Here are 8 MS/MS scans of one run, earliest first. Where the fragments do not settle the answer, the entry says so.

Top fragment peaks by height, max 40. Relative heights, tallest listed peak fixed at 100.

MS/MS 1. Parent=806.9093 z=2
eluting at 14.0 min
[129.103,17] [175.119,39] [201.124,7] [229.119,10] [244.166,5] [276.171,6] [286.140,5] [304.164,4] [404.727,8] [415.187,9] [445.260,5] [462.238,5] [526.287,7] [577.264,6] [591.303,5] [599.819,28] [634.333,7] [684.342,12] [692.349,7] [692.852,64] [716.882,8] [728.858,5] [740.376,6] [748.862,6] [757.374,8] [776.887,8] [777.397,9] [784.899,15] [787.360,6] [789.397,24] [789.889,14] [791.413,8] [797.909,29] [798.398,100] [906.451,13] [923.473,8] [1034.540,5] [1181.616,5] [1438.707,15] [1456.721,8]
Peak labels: y1 = 175.119; y3 = 445.260; y6(2+) = 404.727; y7 = 923.473; y7(2+) = 462.238; y8(2+) = 526.287; y9(2+) = 599.819; y11(2+) = 692.852; y12(2+) = 757.374; b2 = 229.119; b3 = 286.140; b4 = 415.187; b12 = 1438.707; y4-NH3 = 591.303; y5-NH3 = 692.349; y6-NH3 = 791.413; y7-NH3 = 906.451; y8-NH3 = 1034.540; y9-NH3 = 1181.616; y11-NH3(2+) = 684.342; y12-NH3(2+) = 748.862; b7-H2O = 787.360; a2 = 201.124; precursor-H2O(2+) = 797.909; precursor-NH3(2+) = 798.398; int(FK) = 276.171
Ranking: {"VEGEFKDVTYNRR": "99%"}
Formula: C70H109N21O23 | Monoisotopic mass: 1611.8005 Da | Mass error: +2.2 ppm | Source protein: Type 2 DNA topoisomerase 6 subunit B (top6B, Q6LYK2) | Species: Methanococcus maripaludis | Residues whose order the peaks leave open: V8-Y10, N11-R12

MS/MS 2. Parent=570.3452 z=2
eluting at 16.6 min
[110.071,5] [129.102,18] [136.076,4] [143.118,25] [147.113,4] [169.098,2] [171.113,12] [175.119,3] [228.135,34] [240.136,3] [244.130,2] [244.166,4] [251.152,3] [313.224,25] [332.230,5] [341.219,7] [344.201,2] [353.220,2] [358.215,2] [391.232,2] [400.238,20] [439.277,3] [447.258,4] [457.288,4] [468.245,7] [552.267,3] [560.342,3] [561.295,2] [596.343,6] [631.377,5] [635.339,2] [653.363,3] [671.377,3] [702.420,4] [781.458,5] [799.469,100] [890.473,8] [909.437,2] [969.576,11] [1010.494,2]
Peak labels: y1 = 147.113; y3 = 332.230; y4 = 447.258; y5 = 560.342; y6 = 631.377; y7 = 702.420; y8 = 799.469; y8(2+) = 400.238; y10 = 969.576; b2 = 171.113; b3 = 228.135; b4 = 341.219; y1-H2O = 129.102; y8-H2O = 781.458; y8-H2O(2+) = 391.232; a2 = 143.118; a4 = 313.224; int(PA) = 169.098; int(PAA) = 240.136; int(DK) = 244.130; int(IPAA) = 353.220; int(PAAID) = 468.245; int(PAAIDK) = 596.343
Ranking: {"AVGIPAAIDKGK": "99%"}
Formula: C51H90N14O15 | Monoisotopic mass: 1138.6710 Da | Mass error: +4.2 ppm | Source protein: Large ribosomal subunit protein uL10 (rpl10, Q6M0L1) | Species: Methanococcus maripaludis | Residues whose order the peaks leave open: A1-V2, K10-G11

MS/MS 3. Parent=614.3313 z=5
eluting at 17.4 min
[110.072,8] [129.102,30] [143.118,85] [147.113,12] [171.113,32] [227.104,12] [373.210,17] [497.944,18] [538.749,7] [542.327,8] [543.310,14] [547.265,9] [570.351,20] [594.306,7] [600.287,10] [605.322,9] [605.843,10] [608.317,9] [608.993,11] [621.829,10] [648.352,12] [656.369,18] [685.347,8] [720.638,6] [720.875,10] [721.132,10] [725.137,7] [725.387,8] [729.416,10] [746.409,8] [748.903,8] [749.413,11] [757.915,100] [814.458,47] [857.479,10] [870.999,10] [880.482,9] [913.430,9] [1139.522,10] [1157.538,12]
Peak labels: y1 = 147.113; y3 = 373.210; y13(2+) = 757.915; y14(2+) = 814.458; y14(3+) = 543.310; y15(2+) = 870.999; y17(3+) = 656.369; y23(3+) = 880.482; b2 = 171.113; b13(2+) = 720.875; y1-H2O = 129.102; y13-H2O(2+) = 748.903; a2 = 143.118; int(PE) = 227.104
Ranking: {"AVEESNLKETPEIIGEENKTNLKKPEK": "90%"}
Formula: C132H223N35O48 | Monoisotopic mass: 3066.6085 Da | Mass error: +3.8 ppm | Source protein: Signal recognition particle receptor FtsY (ftsY, Q6LZE6) | Species: Methanococcus maripaludis | Residues whose order the peaks leave open: A1-V2, S5-T10, P11-E12, G15-K24, P25-E26

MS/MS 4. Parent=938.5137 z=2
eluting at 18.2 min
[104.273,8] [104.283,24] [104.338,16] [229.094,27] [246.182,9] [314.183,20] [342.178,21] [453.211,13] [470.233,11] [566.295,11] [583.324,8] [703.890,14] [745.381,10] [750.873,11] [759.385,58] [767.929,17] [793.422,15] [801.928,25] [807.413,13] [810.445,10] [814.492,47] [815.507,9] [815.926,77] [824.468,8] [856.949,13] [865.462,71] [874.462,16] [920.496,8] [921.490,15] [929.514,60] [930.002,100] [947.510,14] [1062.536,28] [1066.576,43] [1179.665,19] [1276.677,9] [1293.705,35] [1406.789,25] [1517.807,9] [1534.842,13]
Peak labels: y2 = 246.182; y7 = 814.492; y8 = 929.514; y9 = 1066.576; y10 = 1179.665; y11 = 1293.705; y12 = 1406.789; y12(2+) = 703.890; y13 = 1534.842; y13(2+) = 767.929; y14(2+) = 824.468; b3 = 229.094; b4 = 342.178; b5 = 470.233; b6 = 583.324; b8 = 810.445; b9 = 947.510; b10 = 1062.536; b14(2+) = 759.385; b15(2+) = 815.926; b16(2+) = 865.462; y11-NH3 = 1276.677; y13-NH3 = 1517.807; b5-NH3 = 453.211; b6-NH3 = 566.295; b8-NH3 = 793.422; b14-NH3(2+) = 750.873; b15-NH3(2+) = 807.413; b16-NH3(2+) = 856.949; a4 = 314.183; precursor-NH3(2+) = 930.002
Ranking: {"GGNIQLNLHDGRNQIVK": "99%"}
Formula: C79H134N28O25 | Monoisotopic mass: 1875.0075 Da | Mass error: +2.9 ppm | Source protein: Small ribosomal subunit protein eS4 (rps4e, P62428) | Species: Methanococcus maripaludis | Residues whose order the peaks leave open: G1-N3, G11-Q14

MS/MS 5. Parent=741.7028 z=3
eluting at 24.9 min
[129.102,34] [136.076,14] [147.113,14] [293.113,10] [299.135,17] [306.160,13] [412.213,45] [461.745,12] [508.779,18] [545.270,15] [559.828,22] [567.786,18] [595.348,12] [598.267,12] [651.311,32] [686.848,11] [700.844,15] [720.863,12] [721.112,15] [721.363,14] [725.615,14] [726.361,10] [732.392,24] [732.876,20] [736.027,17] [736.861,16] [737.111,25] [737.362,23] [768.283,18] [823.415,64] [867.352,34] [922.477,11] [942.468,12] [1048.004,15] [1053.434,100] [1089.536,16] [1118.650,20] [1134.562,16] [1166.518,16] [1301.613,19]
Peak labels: y2 = 306.160; y4 = 598.267; y5 = 726.361; y6 = 823.415; y6(2+) = 412.213; y7 = 922.477; y7(2+) = 461.745; y9 = 1134.562; y9(2+) = 567.786; y17(2+) = 1048.004; b8 = 942.468; b9 = 1089.536; b9(2+) = 545.270; b11 = 1301.613; b11(2+) = 651.311; b12(2+) = 700.844; precursor-NH3(3+) = 736.027; int(YE) = 293.113; immonium Y = 136.076
Ranking: {"KNEDRGIEFPDVPKYEMR": "90%"}
Formula: C97H151N27O31S | Monoisotopic mass: 2222.0790 Da | Mass error: +3.4 ppm | Source protein: Type-2 serine--tRNA ligase (serS, O30520) | Species: Methanococcus maripaludis | Residues whose order the peaks leave open: N2-E8, P10-D11, Y15-E16, M17-R18

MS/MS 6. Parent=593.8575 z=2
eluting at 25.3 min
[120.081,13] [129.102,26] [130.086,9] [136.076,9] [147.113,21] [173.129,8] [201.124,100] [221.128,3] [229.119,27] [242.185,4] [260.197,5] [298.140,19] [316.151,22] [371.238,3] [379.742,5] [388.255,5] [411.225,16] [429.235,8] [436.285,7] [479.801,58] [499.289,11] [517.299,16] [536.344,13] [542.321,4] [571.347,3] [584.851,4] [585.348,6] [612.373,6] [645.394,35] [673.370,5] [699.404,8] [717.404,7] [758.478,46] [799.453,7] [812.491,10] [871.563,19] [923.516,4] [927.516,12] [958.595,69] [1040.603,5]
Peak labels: y1 = 147.113; y2 = 260.197; y3 = 388.255; y4 = 517.299; y5 = 645.394; y6 = 758.478; y6(2+) = 379.742; y7 = 871.563; y7(2+) = 436.285; y8 = 958.595; y8(2+) = 479.801; y9(2+) = 536.344; b2 = 229.119; b3 = 316.151; b4 = 429.235; b5 = 542.321; b7 = 799.453; b8 = 927.516; b9 = 1040.603; y1-H2O = 129.102; y1-NH3 = 130.086; y2-H2O = 242.185; y4-H2O = 499.289; b3-H2O = 298.140; b4-H2O = 411.225; a2 = 201.124; precursor-H2O(2+) = 584.851; precursor-NH3(2+) = 585.348
Ranking: {"DISLLKEQIK": "99%"}
Formula: C53H95N13O17 | Monoisotopic mass: 1185.6969 Da | Mass error: +3.0 ppm | Source protein: Transcription factor E (tfe, Q6M181) | Species: Methanococcus maripaludis | Residues whose order the peaks leave open: none

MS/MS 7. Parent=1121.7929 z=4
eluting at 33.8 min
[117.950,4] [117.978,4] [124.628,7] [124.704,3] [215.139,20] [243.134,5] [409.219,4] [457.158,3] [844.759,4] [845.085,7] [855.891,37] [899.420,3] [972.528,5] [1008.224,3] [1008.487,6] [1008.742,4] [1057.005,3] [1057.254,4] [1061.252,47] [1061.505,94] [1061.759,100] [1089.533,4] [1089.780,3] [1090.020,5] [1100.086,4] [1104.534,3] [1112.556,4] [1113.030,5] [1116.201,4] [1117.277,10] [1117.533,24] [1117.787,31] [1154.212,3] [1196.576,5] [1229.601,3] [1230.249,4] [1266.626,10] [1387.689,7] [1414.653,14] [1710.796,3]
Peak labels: y3 = 409.219; y7 = 899.420; y14 = 1710.796; y14(2+) = 855.891; y28(3+) = 1116.201; y30(3+) = 1196.576; y31(3+) = 1229.601; y36(3+) = 1414.653; y36(4+) = 1061.252; y37(4+) = 1089.533; b2 = 243.134; b24(2+) = 1387.689; b9-NH3 = 1008.487; a2 = 215.139; precursor-H2O(4+) = 1117.277; precursor-NH3(4+) = 1117.533; int(PDED) = 457.158; y36(4+) 13C = 1061.505; y36(4+) 13C2 = 1061.759; y37(4+) 13C = 1089.780; precursor-NH3(4+) 13C = 1117.787
Ranking: {"EIPDEDVVKIMGHRQPGEDYKTVHPPLEEMDFVEDYAR": "60%"}

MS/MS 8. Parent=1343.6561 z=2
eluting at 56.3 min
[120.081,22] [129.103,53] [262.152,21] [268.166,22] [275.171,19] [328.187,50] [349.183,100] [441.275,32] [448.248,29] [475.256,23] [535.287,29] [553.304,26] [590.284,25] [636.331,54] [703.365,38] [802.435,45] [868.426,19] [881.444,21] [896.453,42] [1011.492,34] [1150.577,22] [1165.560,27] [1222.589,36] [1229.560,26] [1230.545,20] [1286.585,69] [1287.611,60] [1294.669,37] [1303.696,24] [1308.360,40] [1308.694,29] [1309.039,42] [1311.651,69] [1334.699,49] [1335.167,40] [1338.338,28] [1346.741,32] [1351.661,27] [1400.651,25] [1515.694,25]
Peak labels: y2 = 262.152; y3 = 349.183; y4 = 448.248; y5 = 535.287; y6 = 636.331; y8 = 896.453; y9 = 1011.492; y11 = 1229.560; y12 = 1286.585; b3 = 328.187; b4 = 441.275; b7 = 802.435; y11-CH4SO = 1165.560; precursor-CH4SO(2+) = 1311.651; int(LVDF) = 475.256; immonium F = 120.081
Ranking: {"VLDLVDFLEQDIGSMDM(ox)ITSVSSR": "99%"}
Formula: C114H188N28O42S2 | Monoisotopic mass: 2685.2877 Da | Mass error: +3.7 ppm | Source protein: SSD domain-containing protein (MMP1022, Q6LYG9) | Species: Methanococcus maripaludis | Residues whose order the peaks leave open: V1-D3, V5-F7, L8-I12, S14-M15, M17-I18, S23-R24

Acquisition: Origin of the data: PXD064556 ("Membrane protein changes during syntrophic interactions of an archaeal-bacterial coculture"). Organisms in this study: Nitratidesulfovibrio vulgaris str. Hildenborough and Methanococcus maripaludis S2. The digestion used trypsin. Instrument = Orbitrap Exploris 480; fragmentation = HCD.